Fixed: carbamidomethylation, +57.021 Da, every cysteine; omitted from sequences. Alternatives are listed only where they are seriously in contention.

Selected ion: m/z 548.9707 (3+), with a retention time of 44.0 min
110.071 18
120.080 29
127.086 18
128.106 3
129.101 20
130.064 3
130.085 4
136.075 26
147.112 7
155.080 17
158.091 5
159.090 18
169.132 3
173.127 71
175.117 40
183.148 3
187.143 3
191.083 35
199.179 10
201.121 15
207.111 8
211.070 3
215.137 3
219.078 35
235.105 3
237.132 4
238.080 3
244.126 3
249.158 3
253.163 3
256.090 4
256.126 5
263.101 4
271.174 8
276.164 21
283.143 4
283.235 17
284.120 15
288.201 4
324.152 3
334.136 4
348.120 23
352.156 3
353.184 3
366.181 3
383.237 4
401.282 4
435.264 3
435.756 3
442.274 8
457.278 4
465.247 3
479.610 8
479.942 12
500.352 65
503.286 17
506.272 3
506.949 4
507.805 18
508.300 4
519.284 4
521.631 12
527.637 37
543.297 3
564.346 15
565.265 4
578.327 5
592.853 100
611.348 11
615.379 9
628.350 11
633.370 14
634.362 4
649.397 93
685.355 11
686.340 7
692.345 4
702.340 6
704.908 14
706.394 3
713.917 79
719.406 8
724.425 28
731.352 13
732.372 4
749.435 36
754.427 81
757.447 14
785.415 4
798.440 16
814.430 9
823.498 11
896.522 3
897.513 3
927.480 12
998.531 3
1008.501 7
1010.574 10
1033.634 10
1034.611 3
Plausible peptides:
  M[+15.9949]AELGLTRAADVLLR [0.99]
Mods: oxidation on M1
Theoretical neutral mass: 1643.9029 Da
Precursor mass error: -7.7 ppm
Intensity explained: 49%
Backbone bonds with an ion: 13 of 14
From protein: Ankyrin repeat and SOCS box protein 6 (ASB6, Q9NWX5)
Stretches of unproven order: none
Fragment annotation: b2-CH4SO 155.080, y1-NH3 158.091, y1 175.117, int. LT-CO 187.143, a2 191.083, int. LT 215.137, b2 219.078, y2-NH3 271.174, b3-CH4SO 284.120, y2 288.201, b3 348.120, y3 401.282, int. LTRA 442.274, y8++ 457.278, y4 500.352, y9++ 507.805, precursor-CH4SO+++ 527.637, precursor-NH3+++ 543.297, y10++ 564.346, y11++ 592.853, y5 615.379, y12++ 649.397, y13-H2O++ 704.908, y13++ 713.917, y14++ 749.435, y7 757.447, y8-NH3 896.522

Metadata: Sample species: Homo sapiens. The protein sample was treated with trypsin for digestion. Fragmented using HCD.